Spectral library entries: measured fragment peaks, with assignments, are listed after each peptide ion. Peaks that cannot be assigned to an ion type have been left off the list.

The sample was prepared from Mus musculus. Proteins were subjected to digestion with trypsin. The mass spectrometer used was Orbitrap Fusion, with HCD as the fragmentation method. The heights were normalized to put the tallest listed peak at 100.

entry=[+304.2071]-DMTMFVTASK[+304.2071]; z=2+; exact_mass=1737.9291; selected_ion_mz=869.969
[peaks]
305.2167=38% (intact tag)
420.2446=25% (b1)
451.3235=100% (y1)
538.3559=17% (y2)
609.3918=10% (y3)
652.3350=16% (b3)
710.4412=22% (y4)
783.3786=15% (b4)
809.5109=11% (y5)
930.4475=30% (b5)
1029.5137=24% (b6)
1130.5593=11% (b7)
Confidence: confident